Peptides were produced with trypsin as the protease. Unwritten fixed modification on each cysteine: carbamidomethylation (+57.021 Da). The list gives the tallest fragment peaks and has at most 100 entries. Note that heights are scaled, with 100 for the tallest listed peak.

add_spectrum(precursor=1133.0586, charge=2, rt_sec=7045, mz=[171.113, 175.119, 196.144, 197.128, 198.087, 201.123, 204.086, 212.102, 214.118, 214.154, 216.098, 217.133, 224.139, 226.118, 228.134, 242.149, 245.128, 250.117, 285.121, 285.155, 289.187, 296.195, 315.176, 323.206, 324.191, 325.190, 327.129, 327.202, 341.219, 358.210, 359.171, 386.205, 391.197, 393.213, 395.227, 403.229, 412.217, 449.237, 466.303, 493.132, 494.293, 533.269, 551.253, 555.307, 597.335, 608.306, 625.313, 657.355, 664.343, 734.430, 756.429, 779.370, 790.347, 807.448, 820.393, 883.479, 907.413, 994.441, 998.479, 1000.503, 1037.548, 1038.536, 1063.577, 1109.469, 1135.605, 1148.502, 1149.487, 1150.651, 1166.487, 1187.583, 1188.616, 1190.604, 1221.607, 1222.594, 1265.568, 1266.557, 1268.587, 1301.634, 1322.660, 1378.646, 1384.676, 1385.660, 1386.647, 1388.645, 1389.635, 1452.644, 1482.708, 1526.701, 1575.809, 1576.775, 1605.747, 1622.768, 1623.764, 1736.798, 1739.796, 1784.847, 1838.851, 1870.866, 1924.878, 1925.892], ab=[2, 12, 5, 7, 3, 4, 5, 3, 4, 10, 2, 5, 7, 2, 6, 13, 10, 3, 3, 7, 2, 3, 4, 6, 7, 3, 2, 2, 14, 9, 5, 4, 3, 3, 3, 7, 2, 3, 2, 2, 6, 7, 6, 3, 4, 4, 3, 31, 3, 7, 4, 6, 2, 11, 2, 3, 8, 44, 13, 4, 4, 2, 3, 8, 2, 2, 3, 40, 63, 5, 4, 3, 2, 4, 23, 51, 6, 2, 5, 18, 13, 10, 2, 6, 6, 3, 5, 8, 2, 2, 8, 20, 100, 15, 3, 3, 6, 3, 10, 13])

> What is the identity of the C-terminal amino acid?
R = arginine.

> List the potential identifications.
QLVSTNPFIVGDSSSAEETAGR (confidence 0.99)

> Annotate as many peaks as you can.
y12	1166.487
y10	994.441
y13	1265.568
y16	1622.768
y14	1378.646
y17	1736.798
b3	341.219
y19 isotope	1925.892
b2	242.149
y1	175.119
a2	214.154
y19	1924.878
internal PFI	358.210
y11	1109.469
y16-NH3	1605.747
y9	907.413
b3-NH3	324.191
b2-H2O	224.139
y5	533.269
b3-H2O	323.206
internal NPF	359.171
y12-NH3	1149.487
y12-H2O	1148.502
y8	820.393